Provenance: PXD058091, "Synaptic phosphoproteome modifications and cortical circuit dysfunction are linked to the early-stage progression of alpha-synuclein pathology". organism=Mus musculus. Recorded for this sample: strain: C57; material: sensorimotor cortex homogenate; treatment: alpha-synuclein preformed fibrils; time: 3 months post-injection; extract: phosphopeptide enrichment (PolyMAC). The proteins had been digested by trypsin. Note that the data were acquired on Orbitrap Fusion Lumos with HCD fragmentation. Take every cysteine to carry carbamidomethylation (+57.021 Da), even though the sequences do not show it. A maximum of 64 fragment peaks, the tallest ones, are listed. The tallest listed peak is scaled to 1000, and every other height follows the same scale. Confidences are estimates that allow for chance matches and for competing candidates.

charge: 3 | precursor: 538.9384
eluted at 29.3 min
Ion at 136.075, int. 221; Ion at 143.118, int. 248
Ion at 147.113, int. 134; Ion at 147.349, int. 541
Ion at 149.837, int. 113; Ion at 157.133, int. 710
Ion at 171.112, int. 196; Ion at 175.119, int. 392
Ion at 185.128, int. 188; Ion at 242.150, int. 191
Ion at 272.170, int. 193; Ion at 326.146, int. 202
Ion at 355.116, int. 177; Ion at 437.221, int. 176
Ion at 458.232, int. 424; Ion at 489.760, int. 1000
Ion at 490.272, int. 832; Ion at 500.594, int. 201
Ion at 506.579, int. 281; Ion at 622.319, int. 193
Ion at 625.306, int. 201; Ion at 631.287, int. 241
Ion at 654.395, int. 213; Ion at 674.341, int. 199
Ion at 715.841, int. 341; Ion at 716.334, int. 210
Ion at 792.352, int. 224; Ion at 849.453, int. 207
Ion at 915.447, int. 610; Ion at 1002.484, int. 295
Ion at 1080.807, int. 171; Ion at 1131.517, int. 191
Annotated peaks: {"a2": 157.13, "y1": 175.12, "b2": 185.13, "b3": 242.15, "y8^2": 458.23, "y13^2": 715.84, "y8": 915.45, "y9": 1002.48, "y10": 1131.52}
Likeliest peptide: ALGLEESPEEEGKAR [fairly high]
PTMs: none; Protein match: Microtubule-associated protein 1A (Map1a, Q9QYR6); Protein positions: 1600-1614